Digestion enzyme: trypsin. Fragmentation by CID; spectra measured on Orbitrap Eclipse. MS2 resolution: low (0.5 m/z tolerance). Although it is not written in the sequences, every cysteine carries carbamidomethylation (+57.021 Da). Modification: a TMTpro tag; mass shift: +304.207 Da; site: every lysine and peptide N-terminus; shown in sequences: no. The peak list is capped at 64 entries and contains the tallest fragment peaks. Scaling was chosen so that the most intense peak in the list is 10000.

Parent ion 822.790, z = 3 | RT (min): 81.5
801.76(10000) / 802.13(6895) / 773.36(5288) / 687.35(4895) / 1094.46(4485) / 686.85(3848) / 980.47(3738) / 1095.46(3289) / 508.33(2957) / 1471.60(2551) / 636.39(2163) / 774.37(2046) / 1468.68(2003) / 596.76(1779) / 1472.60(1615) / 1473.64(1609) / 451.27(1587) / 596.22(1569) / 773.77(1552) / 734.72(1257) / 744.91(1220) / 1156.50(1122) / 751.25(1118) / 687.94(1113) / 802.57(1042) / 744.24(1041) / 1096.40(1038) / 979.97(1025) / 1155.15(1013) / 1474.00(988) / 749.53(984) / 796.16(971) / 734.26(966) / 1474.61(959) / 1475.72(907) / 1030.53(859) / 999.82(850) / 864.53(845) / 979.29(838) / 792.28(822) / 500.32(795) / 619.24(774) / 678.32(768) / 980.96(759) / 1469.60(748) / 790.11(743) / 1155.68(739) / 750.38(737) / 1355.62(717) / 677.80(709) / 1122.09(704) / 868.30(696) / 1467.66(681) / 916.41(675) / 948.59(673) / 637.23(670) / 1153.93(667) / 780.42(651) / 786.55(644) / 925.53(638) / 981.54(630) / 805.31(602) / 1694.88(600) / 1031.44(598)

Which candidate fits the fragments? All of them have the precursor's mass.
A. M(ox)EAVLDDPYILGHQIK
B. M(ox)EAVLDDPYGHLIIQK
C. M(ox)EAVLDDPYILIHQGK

C = M(ox)EAVLDDPYILIHQGK. Looking at matched b and y ions, we get 11 for A, 9 for B and 16 for C.

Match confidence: 0.99
Ions assigned: 451.27: y1 +K, 508.33: y2 +G, 636.39: y3 +Q, 773.36: y4 +H, 500.32: y6^2 +LI, 687.35: y9^2 +PYI, 744.91: y10^2 +D, 801.76: y11^2 +D, 751.25: b4, 864.53: b5 +L, 1094.46: b7 +DD, 596.76: b8^2 +P, 1467.66: b10 +YI, 734.72: b10^2, 916.41: b13^2 +LIH, 980.47: b14^2 +Q, 619.24: y3-NH3, 637.23: y3 iso1, 1095.46: b7 iso1